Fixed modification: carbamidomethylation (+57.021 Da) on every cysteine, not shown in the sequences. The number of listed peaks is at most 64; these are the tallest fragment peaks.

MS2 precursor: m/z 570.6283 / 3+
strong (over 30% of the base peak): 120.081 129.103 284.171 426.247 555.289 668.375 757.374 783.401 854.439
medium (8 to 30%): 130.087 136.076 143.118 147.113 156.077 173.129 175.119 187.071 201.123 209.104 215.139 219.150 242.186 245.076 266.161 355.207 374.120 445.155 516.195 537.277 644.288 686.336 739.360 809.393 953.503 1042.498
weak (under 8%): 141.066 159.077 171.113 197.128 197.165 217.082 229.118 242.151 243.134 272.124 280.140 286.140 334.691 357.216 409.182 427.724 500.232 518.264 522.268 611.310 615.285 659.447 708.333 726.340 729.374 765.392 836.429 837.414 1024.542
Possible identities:
  LKDEEAAVADLEAAHK, 0.99
Mods: none
Chemical formula: C73H120N20O27
Precursor mass error: -0.1 ppm
Intensity explained: 81%
Bond coverage: 12 of 15
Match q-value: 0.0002
Measured neutral mass: 1708.863 Da
Residues the ladder does not order: L1-K2, E4-A6
Ions assigned:
ion	m/z
y1	147.113
y2	284.171
y3	355.207
y4	426.247
y5	555.289
y6	668.375
y6^2+	334.691
y7	783.401
y8	854.439
y8^2+	427.724
y9	953.503
y10	1024.542
b2	242.186
b3	357.216
b6	686.336
b7	757.374
b10	1042.498
y1-H2O	129.103
y1-NH3	130.087
y2-H2O	266.161
y5-H2O	537.277
y7-H2O	765.392
y8-H2O	836.429
y8-NH3	837.414
y14-NH3^2+	726.340
b7-H2O	739.360
a7	729.374
internal AV-CO	143.118
internal AD-CO	159.077
internal AV	171.113
internal AD	187.071
internal DL-CO	201.123
internal AH	209.104
internal LE-CO	215.139
internal DE-CO	217.082
internal DL	229.118
internal AAV	242.151
internal LE	243.134
internal DE	245.076
internal EAA	272.124
internal AAH	280.140
internal VAD	286.140
internal DEE	374.120
internal EAAH	409.182
internal DEEA	445.155

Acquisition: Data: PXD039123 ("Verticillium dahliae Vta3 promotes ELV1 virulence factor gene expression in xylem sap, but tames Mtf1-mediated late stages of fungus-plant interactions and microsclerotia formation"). The sample derives from Verticillium dahliae JR2. Mycelium grown 5 days in potato dextrose medium; protein extraction, GFP-Trap agarose pull-down, chloroform-methanol extraction, trypsin digest with RapiGest, StageTip cleanup; nanoLC-MS/MS on Q Exactive HF (HCD), MaxQuant/Perseus label-free analysis. Sample details: strain: JR2; material: mycelium; medium: potato dextrose medium; time: 5 days growth; extract: GFP-Trap pull-down eluate. Proteolytic enzyme: trypsin. Mass spectrometer used: Q Exactive HF. The peak lists were processed by MaxQuant, which moves fragments of known charge to their 1+ m/z.